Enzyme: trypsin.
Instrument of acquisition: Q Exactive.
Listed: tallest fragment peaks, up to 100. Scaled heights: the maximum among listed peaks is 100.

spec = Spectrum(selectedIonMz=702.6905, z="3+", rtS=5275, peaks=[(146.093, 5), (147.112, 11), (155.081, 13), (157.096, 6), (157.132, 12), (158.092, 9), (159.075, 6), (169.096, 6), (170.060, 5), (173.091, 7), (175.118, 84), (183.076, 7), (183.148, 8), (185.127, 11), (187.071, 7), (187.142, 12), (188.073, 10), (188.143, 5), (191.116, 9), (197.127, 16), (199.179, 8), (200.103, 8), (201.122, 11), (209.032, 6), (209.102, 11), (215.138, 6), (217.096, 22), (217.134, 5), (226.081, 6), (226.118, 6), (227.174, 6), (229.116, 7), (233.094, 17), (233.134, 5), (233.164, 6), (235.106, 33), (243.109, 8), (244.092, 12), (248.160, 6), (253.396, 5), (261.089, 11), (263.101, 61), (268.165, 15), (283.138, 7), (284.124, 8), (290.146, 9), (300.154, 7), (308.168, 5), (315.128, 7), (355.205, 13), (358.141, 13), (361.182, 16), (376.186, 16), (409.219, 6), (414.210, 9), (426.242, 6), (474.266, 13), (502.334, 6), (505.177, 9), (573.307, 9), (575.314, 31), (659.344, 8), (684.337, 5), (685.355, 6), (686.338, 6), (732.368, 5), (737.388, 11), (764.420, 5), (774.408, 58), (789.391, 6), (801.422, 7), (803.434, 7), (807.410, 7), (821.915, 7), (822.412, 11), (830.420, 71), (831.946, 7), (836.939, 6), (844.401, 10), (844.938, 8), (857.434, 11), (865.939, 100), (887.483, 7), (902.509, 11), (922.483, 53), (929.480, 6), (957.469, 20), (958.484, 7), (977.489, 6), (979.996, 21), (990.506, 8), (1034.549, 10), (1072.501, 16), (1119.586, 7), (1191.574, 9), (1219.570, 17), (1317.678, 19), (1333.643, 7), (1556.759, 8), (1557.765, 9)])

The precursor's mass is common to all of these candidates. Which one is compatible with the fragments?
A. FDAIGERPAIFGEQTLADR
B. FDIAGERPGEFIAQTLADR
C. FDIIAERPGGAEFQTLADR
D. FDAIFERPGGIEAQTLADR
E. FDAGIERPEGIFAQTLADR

B, i.e. FDIAGERPGEFIAQTLADR. Per candidate, the matched b and y ions number 14 for A, 20 for B, 10 for C, 10 for D and 15 for E.

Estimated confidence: 99%
Assignments: 155.081 is int PG, 157.132 is int IA-CO, 158.092 is y1-NH3, 159.075 is int GE-CO, 175.118 is y1, 185.127 is int IA, 187.071 is int GE, 187.142 is int TL-CO, 197.127 is int TL-H2O, 200.103 is int AQ, 201.122 is int DI-CO, 215.138 is int TL, 229.116 is int DI, 235.106 is a2, 263.101 is b2, 284.124 is int PGE, 290.146 is y2, 300.154 is int DIA, 361.182 is y3, 376.186 is b3, 414.210 is int AGER, 474.266 is y4, 573.307 is y10-H2O^2, 575.314 is y5, 659.344 is y12^2, 685.355 is y6-H2O, 686.338 is y6-NH3, 737.388 is y13^2, 774.408 is y7, 789.391 is b7, 821.915 is y15-NH3^2, 822.412 is y15-NH3^2 13C, 830.420 is y15^2, 857.434 is y16-NH3^2, 865.939 is y16^2, 887.483 is y8, 922.483 is y17^2, 957.469 is b18-H2O^2, 979.996 is y18^2, 1034.549 is y9, 1072.501 is b10, 1191.574 is a11, 1219.570 is b11, 1317.678 is y12